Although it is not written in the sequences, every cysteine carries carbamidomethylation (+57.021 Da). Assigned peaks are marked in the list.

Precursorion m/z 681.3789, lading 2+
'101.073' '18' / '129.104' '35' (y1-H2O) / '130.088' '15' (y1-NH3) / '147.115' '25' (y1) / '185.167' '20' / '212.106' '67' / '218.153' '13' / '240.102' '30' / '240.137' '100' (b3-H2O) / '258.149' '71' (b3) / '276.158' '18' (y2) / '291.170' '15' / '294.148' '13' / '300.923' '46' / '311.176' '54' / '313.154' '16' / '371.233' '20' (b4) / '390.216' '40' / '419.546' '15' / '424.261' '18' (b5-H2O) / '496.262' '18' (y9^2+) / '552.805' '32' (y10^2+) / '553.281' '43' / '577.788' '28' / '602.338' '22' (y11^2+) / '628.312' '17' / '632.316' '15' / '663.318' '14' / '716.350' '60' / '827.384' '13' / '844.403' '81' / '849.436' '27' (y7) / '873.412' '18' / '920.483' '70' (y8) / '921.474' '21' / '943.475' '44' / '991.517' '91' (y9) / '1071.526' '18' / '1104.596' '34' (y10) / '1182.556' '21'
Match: ASVLAANTTKEEK
ID confidence: very strong, 99%
Mods: none | Theoretical neutral mass: 1360.7198 Da | Precursor mass error: +17.2 ppm | Matched intensity: 45% | Cleavages seen: 7 of 12 | Taxon: Brochothrix thermosphacta | Neutral mass: 1360.743 Da | Order not fixed by the main ion series: A1-S2, N7-E11

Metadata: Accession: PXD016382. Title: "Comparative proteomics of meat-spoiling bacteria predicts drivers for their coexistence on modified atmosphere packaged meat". Sample details: material: bacterial cells; medium: meat simulation medium; time: exponential growth phase. The protease used was trypsin. Fragmentation by HCD; spectra measured on Q Exactive HF-X.